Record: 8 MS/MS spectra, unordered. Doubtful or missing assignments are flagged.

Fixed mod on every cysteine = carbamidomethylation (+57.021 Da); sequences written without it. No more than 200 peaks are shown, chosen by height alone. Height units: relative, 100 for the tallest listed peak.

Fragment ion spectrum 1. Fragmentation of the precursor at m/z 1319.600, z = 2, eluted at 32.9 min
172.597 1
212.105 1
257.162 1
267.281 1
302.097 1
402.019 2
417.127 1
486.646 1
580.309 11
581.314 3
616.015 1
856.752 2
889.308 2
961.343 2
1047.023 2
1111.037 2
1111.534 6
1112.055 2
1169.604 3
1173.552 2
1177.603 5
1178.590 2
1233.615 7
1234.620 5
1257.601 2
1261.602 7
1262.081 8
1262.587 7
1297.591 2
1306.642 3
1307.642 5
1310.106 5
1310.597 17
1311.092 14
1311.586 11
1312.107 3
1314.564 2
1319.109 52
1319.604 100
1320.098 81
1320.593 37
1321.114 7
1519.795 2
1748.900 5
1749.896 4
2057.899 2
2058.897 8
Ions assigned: y5 = 580.309, y11 = 1177.603, y12 +E = 1306.642, y16 = 1748.900, y19 2+ +TQD = 1047.023, y20 2+ +Q = 1111.037, y23 2+ +GED = 1261.602, b3 +DGE = 302.097, b4 +D = 417.127, b8 = 889.308, b19 = 2057.899, y2-H2O = 257.162, b12-NH3 = 1314.564, prec-H2O 2+ = 1310.106, prec-NH3 2+ = 1310.597, prec 2+ = 1319.109, y5 iso1 = 581.314, y20 2+ iso1 = 1111.534, y12 iso1 = 1307.642, prec-NH3 2+ iso1 = 1311.092, prec-NH3 2+ iso2 = 1311.586, prec 2+ iso1 = 1319.604, prec 2+ iso2 = 1320.098, prec 2+ iso3 = 1320.593, y16 iso1 = 1749.896, b19 iso1 = 2058.897
Top hit: DGEDQTQDTELVETRPAGDGTFQK as its M+1 isotope - 0.90

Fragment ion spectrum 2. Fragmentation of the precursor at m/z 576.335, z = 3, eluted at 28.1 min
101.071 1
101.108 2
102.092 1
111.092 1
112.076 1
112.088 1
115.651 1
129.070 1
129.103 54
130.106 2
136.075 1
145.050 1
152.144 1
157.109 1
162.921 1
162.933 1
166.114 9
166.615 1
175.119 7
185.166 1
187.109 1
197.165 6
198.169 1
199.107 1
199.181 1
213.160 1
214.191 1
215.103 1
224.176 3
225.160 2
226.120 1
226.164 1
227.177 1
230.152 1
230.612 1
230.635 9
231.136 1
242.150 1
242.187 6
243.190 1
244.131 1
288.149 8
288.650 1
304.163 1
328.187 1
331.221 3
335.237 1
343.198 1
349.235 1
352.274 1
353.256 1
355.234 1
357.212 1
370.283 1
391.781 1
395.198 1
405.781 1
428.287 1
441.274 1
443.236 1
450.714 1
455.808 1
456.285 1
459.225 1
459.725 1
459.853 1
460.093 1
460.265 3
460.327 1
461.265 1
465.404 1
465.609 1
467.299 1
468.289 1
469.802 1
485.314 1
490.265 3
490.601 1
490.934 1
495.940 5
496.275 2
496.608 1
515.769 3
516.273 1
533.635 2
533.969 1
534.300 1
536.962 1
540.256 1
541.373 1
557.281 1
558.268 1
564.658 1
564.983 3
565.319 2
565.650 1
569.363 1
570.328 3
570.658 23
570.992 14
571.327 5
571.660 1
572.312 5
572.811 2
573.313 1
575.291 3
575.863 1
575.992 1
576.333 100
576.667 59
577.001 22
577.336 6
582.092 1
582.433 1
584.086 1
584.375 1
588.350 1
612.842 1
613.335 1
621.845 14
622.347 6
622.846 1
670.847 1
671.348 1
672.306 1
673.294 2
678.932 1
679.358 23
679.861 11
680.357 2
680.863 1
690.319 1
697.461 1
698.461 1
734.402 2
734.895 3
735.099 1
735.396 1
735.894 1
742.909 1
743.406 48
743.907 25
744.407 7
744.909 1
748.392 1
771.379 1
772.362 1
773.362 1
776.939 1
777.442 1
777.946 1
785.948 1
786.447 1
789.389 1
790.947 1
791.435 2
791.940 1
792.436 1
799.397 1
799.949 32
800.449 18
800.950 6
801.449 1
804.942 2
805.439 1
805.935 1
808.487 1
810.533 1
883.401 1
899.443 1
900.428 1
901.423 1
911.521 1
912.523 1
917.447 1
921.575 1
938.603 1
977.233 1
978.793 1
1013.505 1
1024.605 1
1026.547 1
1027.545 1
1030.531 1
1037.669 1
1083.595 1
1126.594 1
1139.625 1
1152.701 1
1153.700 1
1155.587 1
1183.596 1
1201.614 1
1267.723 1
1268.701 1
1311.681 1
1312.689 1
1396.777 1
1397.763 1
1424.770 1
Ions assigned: y1 +R = 175.119, y2 +R = 331.221, y2 2+ = 166.114, y3 +E = 460.265, y3 2+ = 230.635, y4 2+ +D = 288.149, y5 +D = 690.319, y6 +V = 789.389, y6 2+ = 395.198, y7 +Q = 917.447, y7 2+ = 459.225, y8 +L = 1030.531, y8 2+ = 515.769, y9 2+ +L = 572.312, y10 2+ +V = 621.845, y11 2+ +D = 679.358, y12 2+ +K = 743.406, y12 3+ = 495.940, y13 2+ +L = 799.949, y13 3+ = 533.635, b2 +KL = 242.187, b3 +K = 370.283, b4 +D = 485.314, b5 +V = 584.375, b6 +L = 697.461, b6 2+ = 349.235, b7 2+ +L = 405.781, b8 +Q = 938.603, b8 2+ = 469.802, b9 +V = 1037.669, b10 +D = 1152.701, b11 +D = 1267.723, b12 +E = 1396.777, b13 2+ +R = 776.939, y1-H2O = 157.109, y3-NH3 = 443.236, y4-H2O = 557.281, y4-NH3 = 558.268, y5-H2O = 672.306, y5-NH3 = 673.294, y6-H2O = 771.379, y6-NH3 = 772.362, y7-H2O = 899.443, y7-NH3 2+ = 450.714, y8-NH3 = 1013.505, y9-NH3 = 1126.594, y10-H2O 2+ = 612.842, y10-NH3 2+ = 613.335, y11-NH3 2+ = 670.847, y12-H2O 2+ = 734.402, y12-NH3 2+ = 734.895, y13-H2O 2+ = 790.947, y13-NH3 2+ = 791.435, b2-H2O = 224.176, b2-NH3 = 225.160, b3-H2O = 352.274, b3-NH3 = 353.256, b4-H2O = 467.299, b8-NH3 = 921.575, a1 = 101.108, a2 = 214.191, prec-H2O 3+ = 570.328, prec-NH3 3+ = 570.658, prec 3+ = 576.333, internal VL-CO = 185.166, internal DV-CO = 187.109, internal LL-CO = 199.181, internal VL = 213.160, internal DV = 215.103, internal LL = 227.177, internal LQ = 242.150, internal KD = 244.131, internal DVL = 328.187, internal KDV = 343.198, internal LLQ = 355.234, internal LKD = 357.212, internal DVLL = 441.274, internal LKDV = 456.285, imm Q = 101.071, imm R-NH3 = 112.088, y2 2+ iso1 = 166.615, b2-NH3 iso1 = 226.164, y3 2+ iso1 = 231.136, b2 iso1 = 243.190, y4 2+ iso1 = 288.650, y7 2+ iso1 = 459.725, y3 iso1 = 461.265, y12 3+ iso1 = 496.275, y12 3+ iso2 = 496.608, y8 2+ iso1 = 516.273, y13 3+ iso1 = 533.969, y13 3+ iso2 = 534.300, prec-NH3 3+ iso1 = 570.992, prec-NH3 3+ iso2 = 571.327, prec-NH3 3+ iso3 = 571.660, y9 2+ iso1 = 572.811, y9 2+ iso2 = 573.313, prec 3+ iso1 = 576.667, prec 3+ iso2 = 577.001, prec 3+ iso3 = 577.336, y10 2+ iso1 = 622.347, y10 2+ iso2 = 622.846, y11-NH3 2+ iso1 = 671.348, y11 2+ iso1 = 679.861, y11 2+ iso2 = 680.357, y11 2+ iso3 = 680.863, b6 iso1 = 698.461, y12-NH3 2+ iso1 = 735.396, y12-NH3 2+ iso2 = 735.894, y12 2+ iso1 = 743.907, y12 2+ iso2 = 744.407, y12 2+ iso3 = 744.909, y6-NH3 iso1 = 773.362, b13 2+ iso1 = 777.442, b13 2+ iso2 = 777.946, y13-NH3 2+ iso1 = 791.940, y13-NH3 2+ iso2 = 792.436, y13 2+ iso1 = 800.449, y13 2+ iso2 = 800.950, y13 2+ iso3 = 801.449, b10 iso1 = 1153.700
Top hit: KLKDVLLQVDDERR - 0.99

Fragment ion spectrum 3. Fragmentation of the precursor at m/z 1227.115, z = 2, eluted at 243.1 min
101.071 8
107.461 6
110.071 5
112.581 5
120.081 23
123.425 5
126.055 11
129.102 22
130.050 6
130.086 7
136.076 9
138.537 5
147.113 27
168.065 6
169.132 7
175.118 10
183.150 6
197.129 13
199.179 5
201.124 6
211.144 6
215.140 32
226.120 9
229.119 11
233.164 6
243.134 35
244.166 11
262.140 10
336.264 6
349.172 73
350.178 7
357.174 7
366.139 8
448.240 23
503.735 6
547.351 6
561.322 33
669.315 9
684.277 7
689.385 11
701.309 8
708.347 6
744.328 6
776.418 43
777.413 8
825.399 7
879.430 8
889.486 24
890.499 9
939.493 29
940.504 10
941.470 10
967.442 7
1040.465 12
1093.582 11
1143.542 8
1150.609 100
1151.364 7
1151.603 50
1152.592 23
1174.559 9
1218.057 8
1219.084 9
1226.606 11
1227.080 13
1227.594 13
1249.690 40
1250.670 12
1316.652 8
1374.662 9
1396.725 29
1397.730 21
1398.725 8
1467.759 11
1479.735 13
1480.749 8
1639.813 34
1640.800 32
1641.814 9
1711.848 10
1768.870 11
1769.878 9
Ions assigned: y1 +K = 147.113, y2 +D = 262.140, y3 +S = 349.172, y4 +V = 448.240, y5 +L = 561.322, y6 +Q = 689.385, y7 +S = 776.418, y8 +L = 889.486, y10 +GF = 1093.582, y11 +G = 1150.609, y12 +V = 1249.690, y13 +F = 1396.725, y14 +A = 1467.759, y16 +GD = 1639.813, y19 2+ +NGA = 941.470, b2 +EI = 243.134, y1-H2O = 129.102, y1-NH3 = 130.086, b6-NH3 = 669.315, b11-NH3 = 1040.465, a2 = 215.140, internal LS = 201.124, internal ID = 229.119, imm Q = 101.071, imm F = 120.081, y3 iso1 = 350.178, y11 iso1 = 1151.603, y13 iso1 = 1397.730, y13 iso2 = 1398.725
Top hit: EIIDTNGAGDAFVGGFLSQLVSDK - 0.99

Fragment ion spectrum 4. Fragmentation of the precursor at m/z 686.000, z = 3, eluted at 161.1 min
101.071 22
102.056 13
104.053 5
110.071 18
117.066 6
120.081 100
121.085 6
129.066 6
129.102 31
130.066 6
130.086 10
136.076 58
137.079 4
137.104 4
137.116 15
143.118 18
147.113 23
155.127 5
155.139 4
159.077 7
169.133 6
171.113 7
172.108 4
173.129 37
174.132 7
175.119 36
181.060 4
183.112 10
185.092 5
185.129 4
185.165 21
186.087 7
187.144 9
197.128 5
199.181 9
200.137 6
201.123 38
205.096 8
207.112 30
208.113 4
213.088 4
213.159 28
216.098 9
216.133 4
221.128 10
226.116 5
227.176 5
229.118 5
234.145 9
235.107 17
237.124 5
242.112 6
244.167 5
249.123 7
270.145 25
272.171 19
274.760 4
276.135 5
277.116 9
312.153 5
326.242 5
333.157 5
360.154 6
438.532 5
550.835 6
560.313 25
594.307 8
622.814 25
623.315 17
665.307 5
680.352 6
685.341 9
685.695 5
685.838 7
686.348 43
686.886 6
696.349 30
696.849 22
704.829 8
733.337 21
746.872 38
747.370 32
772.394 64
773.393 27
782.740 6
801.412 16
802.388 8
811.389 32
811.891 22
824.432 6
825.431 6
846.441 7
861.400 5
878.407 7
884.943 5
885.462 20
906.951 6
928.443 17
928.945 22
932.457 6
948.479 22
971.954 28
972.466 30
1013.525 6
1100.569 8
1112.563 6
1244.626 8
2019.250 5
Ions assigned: y1 +R = 175.119, y5 = 560.313, y7 +PD = 772.394, y9 +QL = 1013.525, y10 +S = 1100.569, y11 2+ +S = 594.307, y12 +G = 1244.626, y12 2+ = 622.814, y13 2+ +F = 696.349, y14 2+ +T = 746.872, y15 2+ +E = 811.389, y17 2+ +SF = 928.443, y18 2+ +S = 971.954, b2 +IS = 201.123, b6 = 665.307, y15-H2O 2+ = 802.388, b2-H2O = 183.112, b3-H2O = 270.145, a2 = 173.129, internal GA = 129.066, internal PD-CO = 185.092, internal FG = 205.096, internal SF-CO = 207.112, internal PD = 213.088, internal SQ = 216.098, internal TF-CO = 221.128, internal SF = 235.107, internal TF = 249.123, internal FE = 277.116, imm Q = 101.071, imm E = 102.056, imm F = 120.081, imm F iso1 = 121.085, a2 iso1 = 174.132, y12 2+ iso1 = 623.315, y13 2+ iso1 = 696.849, y14 2+ iso1 = 747.370, y7 iso1 = 773.393, y15 2+ iso1 = 811.891, y17 2+ iso1 = 928.945
Top hit: ISSFETFGSSQLPDKGAQ(deam)R - 0.90

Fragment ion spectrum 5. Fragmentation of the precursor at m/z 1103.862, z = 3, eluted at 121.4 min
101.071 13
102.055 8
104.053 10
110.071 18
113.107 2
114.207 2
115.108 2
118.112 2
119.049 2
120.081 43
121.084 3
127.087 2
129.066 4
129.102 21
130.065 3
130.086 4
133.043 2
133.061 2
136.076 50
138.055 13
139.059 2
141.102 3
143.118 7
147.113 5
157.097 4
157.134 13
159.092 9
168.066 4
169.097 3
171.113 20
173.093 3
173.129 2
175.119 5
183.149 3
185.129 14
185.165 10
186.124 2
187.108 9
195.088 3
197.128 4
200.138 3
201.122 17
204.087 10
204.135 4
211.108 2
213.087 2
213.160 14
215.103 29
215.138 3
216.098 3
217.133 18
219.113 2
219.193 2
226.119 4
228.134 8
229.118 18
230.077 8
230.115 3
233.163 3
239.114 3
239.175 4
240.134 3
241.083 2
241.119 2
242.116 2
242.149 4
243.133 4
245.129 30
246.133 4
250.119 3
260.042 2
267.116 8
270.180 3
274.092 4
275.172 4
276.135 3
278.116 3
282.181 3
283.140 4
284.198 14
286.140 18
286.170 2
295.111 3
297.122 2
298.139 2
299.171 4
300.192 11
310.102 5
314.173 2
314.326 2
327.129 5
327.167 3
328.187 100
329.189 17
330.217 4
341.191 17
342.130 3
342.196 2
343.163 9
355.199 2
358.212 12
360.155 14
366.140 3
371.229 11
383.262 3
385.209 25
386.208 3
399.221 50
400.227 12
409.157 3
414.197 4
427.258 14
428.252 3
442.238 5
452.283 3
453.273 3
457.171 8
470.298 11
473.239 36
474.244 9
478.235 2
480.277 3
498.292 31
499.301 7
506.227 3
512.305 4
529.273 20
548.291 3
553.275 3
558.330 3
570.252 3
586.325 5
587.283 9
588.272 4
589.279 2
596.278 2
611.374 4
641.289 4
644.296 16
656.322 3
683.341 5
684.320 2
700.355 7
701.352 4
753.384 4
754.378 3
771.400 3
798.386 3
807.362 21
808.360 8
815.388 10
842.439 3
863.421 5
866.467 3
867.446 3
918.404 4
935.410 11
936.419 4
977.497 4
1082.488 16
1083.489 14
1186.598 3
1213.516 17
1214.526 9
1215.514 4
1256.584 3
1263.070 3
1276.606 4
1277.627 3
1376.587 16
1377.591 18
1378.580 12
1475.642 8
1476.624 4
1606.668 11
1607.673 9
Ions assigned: y1 +K = 147.113, y2 +G = 204.135, y3 +H = 341.191, y4 +T = 442.238, y5 +S = 529.273, y6 +D = 644.296, y7 +Y = 807.362, y8 +Q = 935.410, y9 +F = 1082.488, y10 +M = 1213.516, y11 +Y = 1376.587, y12 +V = 1475.642, y13 +M = 1606.668, b2 +VD = 215.103, b3 +I = 328.187, b4 +V = 427.258, b5 +A = 498.292, b6 +I = 611.374, y1-H2O = 129.102, y1-NH3 = 130.086, y2-H2O = 186.124, y8-NH3 = 918.404, b5-H2O = 480.277, a2 = 187.108, a3 = 300.192, a5 = 470.298, internal VA-CO = 143.118, internal AI-CO = 157.134, internal VA = 171.113, internal AI = 185.129, internal IV-CO = 185.165, internal HG = 195.088, internal IN-CO = 200.138, internal DI-CO = 201.122, internal DP = 213.087, internal IV = 213.160, internal PF-CO = 217.133, internal IN = 228.134, internal DI = 229.118, internal ND = 230.077, internal TH = 239.114, internal PF = 245.129, internal NY-CO = 250.119, internal YM-CO = 267.116, internal FQ = 276.135, internal NY = 278.116, internal IVA = 284.198, internal YM = 295.111, internal AIN = 299.171, internal NDP = 327.129, internal IND = 343.163, internal PFI = 358.212, internal DPF = 360.155, internal DIVA = 399.221, internal AIND = 414.197, internal DPFI = 473.239, internal PFIDL = 586.325, imm Q = 101.071, imm M = 104.053, imm H = 110.071, imm F = 120.081, imm Y = 136.076, imm F iso1 = 121.084, internal PF iso1 = 246.133, b3 iso1 = 329.189, y3 iso1 = 342.196, internal DIVA iso1 = 400.227, internal DPFI iso1 = 474.244, y7 iso1 = 808.360, y8 iso1 = 936.419, y9 iso1 = 1083.489, y10 iso1 = 1214.526, y11 iso1 = 1377.591, y13 iso1 = 1607.673
Top hit: VDIVAINDPFIDLNYMVYMFQYDSTHGK as its M+1 isotope - 0.70; alternatively VDIVAIN(deam)DPFIDLNYMVYMFQYDSTHGK - 0.10; alternatively VDIVAINDPFIDLN(deam)YMVYMFQYDSTHGK - 0.10

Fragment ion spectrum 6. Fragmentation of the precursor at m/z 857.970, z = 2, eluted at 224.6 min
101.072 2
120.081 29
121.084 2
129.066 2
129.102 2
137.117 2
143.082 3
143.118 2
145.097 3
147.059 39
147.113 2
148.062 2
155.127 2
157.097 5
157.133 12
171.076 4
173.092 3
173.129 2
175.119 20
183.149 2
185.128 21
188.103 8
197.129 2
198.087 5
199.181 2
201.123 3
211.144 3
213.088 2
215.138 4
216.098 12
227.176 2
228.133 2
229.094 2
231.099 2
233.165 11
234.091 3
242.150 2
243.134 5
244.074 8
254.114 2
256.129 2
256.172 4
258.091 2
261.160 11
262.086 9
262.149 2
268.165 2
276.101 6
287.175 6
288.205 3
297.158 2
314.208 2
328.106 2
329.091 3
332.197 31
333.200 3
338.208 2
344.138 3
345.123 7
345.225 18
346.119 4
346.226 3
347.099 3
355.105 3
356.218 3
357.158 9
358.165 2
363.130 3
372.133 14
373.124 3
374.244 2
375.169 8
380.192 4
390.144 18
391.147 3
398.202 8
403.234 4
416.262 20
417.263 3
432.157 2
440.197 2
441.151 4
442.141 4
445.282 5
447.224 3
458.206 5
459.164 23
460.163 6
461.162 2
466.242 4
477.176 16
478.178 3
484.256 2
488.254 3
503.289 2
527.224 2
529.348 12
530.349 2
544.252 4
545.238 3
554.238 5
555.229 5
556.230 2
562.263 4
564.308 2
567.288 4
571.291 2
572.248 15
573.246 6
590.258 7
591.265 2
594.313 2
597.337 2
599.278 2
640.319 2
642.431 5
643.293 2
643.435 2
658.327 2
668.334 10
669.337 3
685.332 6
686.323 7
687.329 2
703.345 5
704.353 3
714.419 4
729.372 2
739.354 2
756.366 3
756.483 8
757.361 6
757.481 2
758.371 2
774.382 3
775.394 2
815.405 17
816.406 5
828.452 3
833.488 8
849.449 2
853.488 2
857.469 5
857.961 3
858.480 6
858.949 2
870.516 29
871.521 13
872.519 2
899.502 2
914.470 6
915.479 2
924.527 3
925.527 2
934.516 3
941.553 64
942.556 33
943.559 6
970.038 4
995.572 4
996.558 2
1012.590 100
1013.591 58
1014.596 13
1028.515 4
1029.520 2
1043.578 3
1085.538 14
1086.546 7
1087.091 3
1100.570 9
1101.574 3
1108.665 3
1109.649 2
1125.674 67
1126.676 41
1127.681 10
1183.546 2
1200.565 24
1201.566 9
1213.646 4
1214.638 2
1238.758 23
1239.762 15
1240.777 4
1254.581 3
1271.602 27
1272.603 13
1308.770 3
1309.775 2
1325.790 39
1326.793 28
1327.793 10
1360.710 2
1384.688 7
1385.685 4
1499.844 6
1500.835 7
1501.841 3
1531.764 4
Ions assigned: y1 +R = 175.119, y2 +L = 288.205, y3 +G = 345.225, y4 +A = 416.262, y5 +L = 529.348, y6 +L = 642.431, y8 +NN = 870.516, y9 +A = 941.553, y10 +A = 1012.590, y11 +L = 1125.674, y12 +L = 1238.758, y13 +S = 1325.790, b3 +(carb)-NTM = 390.144, b4 +S = 477.176, b5 +L = 590.258, b6 +L = 703.345, b7 +A = 774.382, y8-NH3 = 853.488, y9-NH3 = 924.527, y10-NH3 = 995.572, y13-NH3 = 1308.770, b3-H2O = 372.133, b4-H2O = 459.164, b5-H2O = 572.248, b6-H2O = 685.332, b6-NH3 = 686.323, b7-H2O = 756.366, b7-NH3 = 757.361, a5 = 562.263, prec-NH3 2+ = 849.449, prec 2+ = 857.961, internal AG-CO = 101.072, internal AG = 129.066, internal AA = 143.082, internal LA-CO = 157.133, internal SL-CO = 173.129, internal LA = 185.128, internal LL-CO = 199.181, internal SL = 201.123, internal LL = 227.176, internal NL = 228.133, internal NN = 229.094, internal LAG = 242.150, internal SLL = 314.208, y3 iso1 = 346.226, b3 iso1 = 391.147, y4 iso1 = 417.263, b4-H2O iso1 = 460.163, b4 iso1 = 478.178, y5 iso1 = 530.349, b5-H2O iso1 = 573.246, b5 iso1 = 591.265, y6 iso1 = 643.435, b6-NH3 iso1 = 687.329, b6 iso1 = 704.353, b7-NH3 iso1 = 758.371, y8 iso1 = 871.521, y8 iso2 = 872.519, y9-NH3 iso1 = 925.527, y9 iso1 = 942.556, y9 iso2 = 943.559, y10 iso1 = 1013.591, y10 iso2 = 1014.596, y11 iso1 = 1126.676, y11 iso2 = 1127.681, y12 iso1 = 1239.762, y13-NH3 iso1 = 1309.775, y13 iso1 = 1326.793, y13 iso2 = 1327.793
Top hit: (carb)-NTMSLLAANNLLAGLR - 0.99

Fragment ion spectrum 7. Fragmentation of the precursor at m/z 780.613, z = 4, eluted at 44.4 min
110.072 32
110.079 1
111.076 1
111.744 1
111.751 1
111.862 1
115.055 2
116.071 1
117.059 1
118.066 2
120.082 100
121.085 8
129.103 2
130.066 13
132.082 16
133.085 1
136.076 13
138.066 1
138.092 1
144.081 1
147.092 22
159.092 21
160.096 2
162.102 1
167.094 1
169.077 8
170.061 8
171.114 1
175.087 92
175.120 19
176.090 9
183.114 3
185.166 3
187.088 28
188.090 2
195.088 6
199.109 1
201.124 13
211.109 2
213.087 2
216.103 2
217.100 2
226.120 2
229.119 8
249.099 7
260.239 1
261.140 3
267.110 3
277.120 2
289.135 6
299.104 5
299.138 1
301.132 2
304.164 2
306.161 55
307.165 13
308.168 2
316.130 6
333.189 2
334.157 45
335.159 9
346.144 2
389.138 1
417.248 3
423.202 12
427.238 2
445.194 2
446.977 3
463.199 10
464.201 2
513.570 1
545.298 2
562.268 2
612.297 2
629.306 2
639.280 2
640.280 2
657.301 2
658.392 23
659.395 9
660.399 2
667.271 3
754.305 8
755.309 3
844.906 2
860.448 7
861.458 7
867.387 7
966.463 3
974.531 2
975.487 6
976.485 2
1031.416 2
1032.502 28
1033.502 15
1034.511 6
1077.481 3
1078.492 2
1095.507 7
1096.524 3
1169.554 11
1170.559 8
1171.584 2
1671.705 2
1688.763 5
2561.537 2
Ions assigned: y1 +R = 175.120, y2 +E = 304.164, y3 +L = 417.248, y5 +LQ = 658.392, y7 +SD = 860.448, y8 +D = 975.487, y9 +G = 1032.502, internal HGID = 423.202, internal ISDE = 445.194, imm H = 110.072, imm F = 120.082, imm Y = 136.076, imm W = 159.092, imm H iso1 = 111.076, imm F iso1 = 121.085, imm W iso1 = 160.096, y5 iso1 = 659.395, y5 iso2 = 660.399, y7 iso1 = 861.458, y8 iso1 = 976.485, y9 iso1 = 1033.502, y9 iso2 = 1034.511
Top hit: (ac)-FWEVISDEHGIDPSGNYVGDSDLQLER - 0.90

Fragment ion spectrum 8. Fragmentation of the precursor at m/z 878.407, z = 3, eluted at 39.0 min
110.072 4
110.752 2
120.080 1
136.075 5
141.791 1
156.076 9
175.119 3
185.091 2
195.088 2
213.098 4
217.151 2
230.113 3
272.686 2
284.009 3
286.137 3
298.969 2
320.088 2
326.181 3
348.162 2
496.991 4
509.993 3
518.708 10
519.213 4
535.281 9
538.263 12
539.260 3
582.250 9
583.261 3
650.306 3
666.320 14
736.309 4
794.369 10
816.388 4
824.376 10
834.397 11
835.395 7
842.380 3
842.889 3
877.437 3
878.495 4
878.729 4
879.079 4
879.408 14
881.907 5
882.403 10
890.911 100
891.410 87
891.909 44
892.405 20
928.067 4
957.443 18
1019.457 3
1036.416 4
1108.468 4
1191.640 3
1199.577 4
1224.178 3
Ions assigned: y1 +R = 175.119, y5 = 535.281, y6 +M = 666.320, y7 +Q = 794.369, y8 +Y = 957.443, y10 +LE = 1199.577, y15 2+ = 842.380, y16 2+ +P = 890.911, y16-H2O 2+ = 881.907, y16-NH3 2+ = 882.403, b2-H2O = 185.091, b3-H2O = 286.137, b7-NH3 = 736.309, b8-H2O = 834.397, internal TQ = 230.113, internal PPSQGD = 582.250, imm Y = 136.075, b8-H2O iso1 = 835.395, y15 2+ iso1 = 842.889, y16 2+ iso1 = 891.410, y16 2+ iso2 = 891.909, y16 2+ iso3 = 892.405
Top hit: TTTYTQGVPPSQGDLEYQMSTTAR as its M+1 isotope - 0.75; alternatively TTTYTQ(deam)GVPPSQGDLEYQMSTTAR - 0.15

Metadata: In terms of species, the sample is from Homo sapiens. Proteolysis: trypsin. Acquired with HCD fragmentation.